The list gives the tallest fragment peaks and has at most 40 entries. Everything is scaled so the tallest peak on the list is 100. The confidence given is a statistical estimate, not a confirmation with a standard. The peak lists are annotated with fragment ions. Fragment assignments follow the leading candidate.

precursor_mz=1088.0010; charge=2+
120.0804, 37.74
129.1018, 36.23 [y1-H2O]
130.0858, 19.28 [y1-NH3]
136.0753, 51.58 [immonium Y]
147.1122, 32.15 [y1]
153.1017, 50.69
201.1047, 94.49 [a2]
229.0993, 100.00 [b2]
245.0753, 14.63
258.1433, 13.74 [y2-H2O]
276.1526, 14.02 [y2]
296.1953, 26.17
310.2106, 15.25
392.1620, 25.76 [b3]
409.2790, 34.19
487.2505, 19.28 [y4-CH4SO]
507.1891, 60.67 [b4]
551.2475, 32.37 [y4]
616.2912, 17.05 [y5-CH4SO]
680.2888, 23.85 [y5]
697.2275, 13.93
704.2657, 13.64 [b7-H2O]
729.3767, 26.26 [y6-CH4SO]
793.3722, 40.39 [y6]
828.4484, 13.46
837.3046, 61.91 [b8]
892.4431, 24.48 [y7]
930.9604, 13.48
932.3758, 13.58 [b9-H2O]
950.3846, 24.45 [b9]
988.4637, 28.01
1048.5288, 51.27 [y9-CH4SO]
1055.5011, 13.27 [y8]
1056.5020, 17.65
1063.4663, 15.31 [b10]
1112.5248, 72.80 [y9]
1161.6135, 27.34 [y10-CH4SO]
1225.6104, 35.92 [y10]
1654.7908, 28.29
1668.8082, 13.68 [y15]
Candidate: PMYDGGTDIIGYVLEM[Oxidation]QEK, 99%
Modifications: oxidation on M16 | Error: -1.7 ppm | Intensity explained: 77% | Source protein: Titin (Ttn, A2ASS6) | Location: 31154-31172 | Order not shown by the fragments: P1-M2, G5-D8, M16-Q17

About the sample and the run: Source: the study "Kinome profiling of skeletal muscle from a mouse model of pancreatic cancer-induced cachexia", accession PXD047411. Biological source: Mus musculus. Recorded for this sample: strain: C57BL/6J; material: quadriceps muscle; extract: multiplexed kinase inhibitor bead enrichment. Proteolytic enzyme: trypsin. Setup: Q Exactive HF, HCD.